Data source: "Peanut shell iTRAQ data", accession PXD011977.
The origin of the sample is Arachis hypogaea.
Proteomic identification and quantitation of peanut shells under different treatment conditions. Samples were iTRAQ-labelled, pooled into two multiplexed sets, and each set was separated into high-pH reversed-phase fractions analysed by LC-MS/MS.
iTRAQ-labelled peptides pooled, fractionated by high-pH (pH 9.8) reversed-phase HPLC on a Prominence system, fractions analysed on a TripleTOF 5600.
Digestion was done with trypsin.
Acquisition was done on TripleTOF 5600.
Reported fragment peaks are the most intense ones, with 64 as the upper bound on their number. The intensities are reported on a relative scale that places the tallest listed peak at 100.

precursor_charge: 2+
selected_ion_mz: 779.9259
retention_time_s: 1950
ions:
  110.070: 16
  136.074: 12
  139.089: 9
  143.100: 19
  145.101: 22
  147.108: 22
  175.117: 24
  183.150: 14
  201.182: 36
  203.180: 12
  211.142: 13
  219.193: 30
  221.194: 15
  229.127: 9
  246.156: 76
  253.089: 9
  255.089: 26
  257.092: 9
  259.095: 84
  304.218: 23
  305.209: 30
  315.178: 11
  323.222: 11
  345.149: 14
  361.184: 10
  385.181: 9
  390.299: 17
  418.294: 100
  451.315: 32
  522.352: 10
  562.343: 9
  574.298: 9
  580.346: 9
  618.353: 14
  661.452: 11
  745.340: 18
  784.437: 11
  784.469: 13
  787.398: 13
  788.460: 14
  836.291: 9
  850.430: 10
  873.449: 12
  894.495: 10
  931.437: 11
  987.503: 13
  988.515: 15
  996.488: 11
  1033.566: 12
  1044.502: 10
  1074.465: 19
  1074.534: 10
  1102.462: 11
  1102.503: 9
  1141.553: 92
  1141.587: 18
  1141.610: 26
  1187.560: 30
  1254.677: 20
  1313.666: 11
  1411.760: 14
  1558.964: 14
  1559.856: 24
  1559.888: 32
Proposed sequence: [iTRAQ8plex]-LPLWPSAEN[Deamidated]AR
Confidence in the match: 98%
Alternatives: none found
Mods: an iTRAQ 8-plex tag on the N-terminus and deamidation on N9
Theoretical neutral mass: 1557.8458 Da
Bond coverage: 7 of 10
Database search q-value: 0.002
Precursor neutral mass: 1557.837 Da
Order taken from the database: P5-E8
Peak labels: y1 = 175.117 | y2-NH3 = 229.127 | y2 = 246.156 | cleaved tag = 305.209 | y3 = 361.184 | a1 = 390.299 | b1 = 418.294 | y7 = 745.340 | y8 = 931.437 | y9 = 1044.502 | y10 = 1141.553